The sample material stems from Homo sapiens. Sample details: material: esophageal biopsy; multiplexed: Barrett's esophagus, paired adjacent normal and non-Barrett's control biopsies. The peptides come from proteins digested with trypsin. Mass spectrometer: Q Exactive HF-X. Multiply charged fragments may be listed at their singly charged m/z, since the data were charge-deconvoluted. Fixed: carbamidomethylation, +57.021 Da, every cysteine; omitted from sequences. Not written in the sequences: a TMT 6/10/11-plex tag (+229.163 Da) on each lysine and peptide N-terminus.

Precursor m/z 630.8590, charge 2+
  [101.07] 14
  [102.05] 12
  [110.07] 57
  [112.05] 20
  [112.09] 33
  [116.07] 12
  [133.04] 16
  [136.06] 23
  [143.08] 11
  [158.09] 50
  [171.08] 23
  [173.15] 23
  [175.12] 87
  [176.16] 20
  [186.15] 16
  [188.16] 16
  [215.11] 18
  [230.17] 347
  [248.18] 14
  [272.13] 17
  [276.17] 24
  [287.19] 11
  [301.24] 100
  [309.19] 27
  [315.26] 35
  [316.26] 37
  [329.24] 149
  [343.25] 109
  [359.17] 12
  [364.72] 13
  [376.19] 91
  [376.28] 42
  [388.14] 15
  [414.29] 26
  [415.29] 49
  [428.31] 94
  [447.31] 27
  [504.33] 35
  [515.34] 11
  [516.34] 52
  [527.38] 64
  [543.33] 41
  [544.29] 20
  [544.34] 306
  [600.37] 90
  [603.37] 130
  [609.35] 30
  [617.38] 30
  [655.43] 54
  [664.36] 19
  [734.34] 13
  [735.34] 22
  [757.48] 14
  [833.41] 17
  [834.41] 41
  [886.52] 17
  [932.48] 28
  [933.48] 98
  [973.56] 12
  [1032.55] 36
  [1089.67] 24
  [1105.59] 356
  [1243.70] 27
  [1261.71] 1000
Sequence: VVVQTESGGR [almost certain, 99%]
Mods: only the fixed ones; Elemental formula: C50[13C]4H94N15[15N]O18; Protein match: Pregnancy zone protein (PZP, P20742); Location: 204-213; Precursor neutral mass: 1259.703 Da
Labelled peaks:
y1 175.12
y4 376.19
y7 734.34
y8 833.41
y9 932.48
b1 329.24
b2 428.31
b3 527.38
b4 655.43
y1-NH3 158.09
y2-NH3 215.11
y3-NH3 272.13
y4-NH3 359.17
a1 301.24
Q immonium 101.07
E immonium 102.05
R-NH3 immonium 112.09
tag ion 230.17